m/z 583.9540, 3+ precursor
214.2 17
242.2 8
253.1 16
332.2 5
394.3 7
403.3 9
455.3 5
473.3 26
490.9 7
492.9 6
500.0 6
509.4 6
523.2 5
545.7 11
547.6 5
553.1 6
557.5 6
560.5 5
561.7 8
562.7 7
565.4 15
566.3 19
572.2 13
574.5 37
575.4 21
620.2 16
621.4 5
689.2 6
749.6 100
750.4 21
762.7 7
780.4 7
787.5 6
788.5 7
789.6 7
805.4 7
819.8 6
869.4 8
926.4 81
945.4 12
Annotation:
523.2  y4
620.2  y5
945.4  y8
473.3  y8^2
749.6  y13^2
545.7  y14^3
253.1  b2
805.4  b7
403.3  b7^2
509.4  b9^2
332.2  b3-18
689.2  b6-17
787.5  b7-18
621.4  y5 13C
Best hit: DHPLDKVPDIPESC[Carbamidomethyl]K, probability 0.90
Modifications: carbamidomethylation on C14; Chemical formula: C75H120N20O26S; Error: -0.1 ppm; Bond coverage: 6 of 14; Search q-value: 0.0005; Precursor neutral mass: 1748.840 Da; Stretches of unproven order: P3-V7, P8-D9, E12-K15

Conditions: This sample is of Magallana gigas origin. The sample: material: gill mitochondria; extract: phosphoprotein-enriched mitochondrial proteins. Digested with trypsin. Fragment masses are of low resolution, good to about 0.5 m/z.